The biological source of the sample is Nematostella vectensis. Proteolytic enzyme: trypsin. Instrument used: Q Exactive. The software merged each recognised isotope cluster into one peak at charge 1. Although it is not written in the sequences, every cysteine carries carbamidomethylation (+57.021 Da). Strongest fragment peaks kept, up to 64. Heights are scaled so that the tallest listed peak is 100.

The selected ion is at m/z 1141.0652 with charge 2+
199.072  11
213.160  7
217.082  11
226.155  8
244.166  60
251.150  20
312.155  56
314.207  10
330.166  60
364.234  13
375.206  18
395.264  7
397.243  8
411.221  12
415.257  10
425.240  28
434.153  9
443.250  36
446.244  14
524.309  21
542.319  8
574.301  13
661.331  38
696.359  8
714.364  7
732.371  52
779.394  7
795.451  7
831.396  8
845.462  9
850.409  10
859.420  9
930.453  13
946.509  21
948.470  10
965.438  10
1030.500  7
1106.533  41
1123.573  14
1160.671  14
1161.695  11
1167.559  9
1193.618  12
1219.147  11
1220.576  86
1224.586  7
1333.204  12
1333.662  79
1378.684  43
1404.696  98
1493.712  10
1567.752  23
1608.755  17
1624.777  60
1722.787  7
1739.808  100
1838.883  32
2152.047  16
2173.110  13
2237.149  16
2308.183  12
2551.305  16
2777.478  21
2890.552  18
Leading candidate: ESILVDGYALNCTIASQAMPK - high, 99%
Monoisotopic mass: 2280.1130 Da
Precursor error: +1.2 ppm
Bond coverage: 18 of 20
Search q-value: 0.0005
Protein: T-complex protein 1 subunit alpha (NEMVEDRAFT_v1g109595, A7S924)
Residues: 157-177
Taxon: Nematostella vectensis
Peak annotations:
* 199.072 = b2-H2O
* 213.160 = int LV
* 217.082 = b2
* 226.155 = y2-H2O
* 244.166 = y2
* 312.155 = b3-H2O
* 314.207 = int SIL
* 330.166 = b3
* 375.206 = y3
* 415.257 = a4
* 425.240 = b4-H2O
* 443.250 = b4
* 446.244 = y4
* 524.309 = b5-H2O
* 542.319 = b5
* 574.301 = y5
* 661.331 = y6
* 696.359 = b7-H2O
* 714.364 = b7
* 732.371 = y7
* 845.462 = y8
* 859.420 = b8-H2O
* 930.453 = b9-H2O
* 946.509 = y9
* 948.470 = b9
* 1106.533 = y10
* 1220.576 = y11
* 1333.662 = y12
* 1404.696 = y13
* 1567.752 = y14
* 1624.777 = y15
* 1722.787 = y16-NH3
* 1739.808 = y16
* 1838.883 = y17